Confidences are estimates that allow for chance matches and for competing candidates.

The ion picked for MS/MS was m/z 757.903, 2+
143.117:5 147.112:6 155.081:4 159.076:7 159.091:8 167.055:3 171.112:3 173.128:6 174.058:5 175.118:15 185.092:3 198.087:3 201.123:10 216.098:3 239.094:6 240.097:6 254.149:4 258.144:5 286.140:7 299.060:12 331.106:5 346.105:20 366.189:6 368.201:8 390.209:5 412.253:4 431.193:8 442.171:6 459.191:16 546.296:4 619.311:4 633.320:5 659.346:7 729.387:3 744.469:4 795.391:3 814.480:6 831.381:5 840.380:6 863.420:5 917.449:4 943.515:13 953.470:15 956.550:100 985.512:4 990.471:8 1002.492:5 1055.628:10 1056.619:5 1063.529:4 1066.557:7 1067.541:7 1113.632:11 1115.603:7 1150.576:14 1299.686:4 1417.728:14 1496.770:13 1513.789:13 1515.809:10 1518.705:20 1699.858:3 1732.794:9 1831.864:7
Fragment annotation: [(175.118, "y1 +R"), (814.480, "y7"), (943.515, "y8 +E"), (1056.619, "y9 +L"), (1113.632, "y10 +G"), (1299.686, "y11 +W"), (216.098, "b2 +QS"), (459.191, "b4 +WG"), (198.087, "b2-H2O"), (442.171, "b4-NH3"), (159.091, "immonium W")]
Likeliest peptide: QSWGLENEALIVR
Confidence: 0.99
Chemical formula: C67H107N19O21
Intensity explained: 16%
Backbone bonds with an ion: 6 of 12
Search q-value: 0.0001
From protein: Interleukin-1 receptor-like 1 (IL1RL1, Q01638)
Position in protein: 23-35
Stretches of unproven order: Q1-S2, N7-V12

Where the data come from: The sample derives from Homo sapiens. FFPE kidney sections on PEN slides, deparaffinized; glomeruli laser-microdissected; proteins extracted by heating at 98°C in Tris/zwittergent, reduced with TCEP, alkylated with iodoacetamide, digested with trypsin/LysC; label-free LC-MS/MS on Q Exactive. Conditions of this sample: material: kidney glomeruli (laser-microdissected, FFPE biopsy); clinical group: membranous nephropathy. Cleaved with trypsin. Instrument | Q Exactive.